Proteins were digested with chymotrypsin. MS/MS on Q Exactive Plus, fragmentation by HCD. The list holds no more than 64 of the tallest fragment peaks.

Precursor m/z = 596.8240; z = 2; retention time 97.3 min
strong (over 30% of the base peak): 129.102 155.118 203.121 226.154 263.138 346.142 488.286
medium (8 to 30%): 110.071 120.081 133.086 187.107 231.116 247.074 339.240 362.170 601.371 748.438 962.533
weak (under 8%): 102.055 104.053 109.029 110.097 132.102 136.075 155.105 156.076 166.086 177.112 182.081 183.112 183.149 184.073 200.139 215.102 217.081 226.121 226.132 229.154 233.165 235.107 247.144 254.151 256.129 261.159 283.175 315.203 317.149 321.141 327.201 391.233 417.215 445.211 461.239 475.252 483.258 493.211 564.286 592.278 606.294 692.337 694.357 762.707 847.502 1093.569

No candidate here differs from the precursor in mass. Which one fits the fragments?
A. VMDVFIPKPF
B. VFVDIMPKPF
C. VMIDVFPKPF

Candidate A.

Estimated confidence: 99%
Assigned peaks: 104.053 imm(M), 120.081 imm(F), 166.086 y1, 187.107 int(DV-28), 203.121 a2, 215.102 int(DV), 226.154 int(PK), 231.116 b2, 233.165 int(FI-28), 247.074 int(MD), 247.144 int(VF), 261.159 int(FI), 263.138 y2, 339.240 int(IPK), 346.142 b3, 362.170 int(DVF), 391.233 y3, 417.215 a4, 445.211 b4, 475.252 int(DVFI), 488.286 y4, 493.211 int(MDVF), 564.286 a5, 592.278 b5, 601.371 y5, 748.438 y6, 847.502 y7, 962.533 y8, 1093.569 y9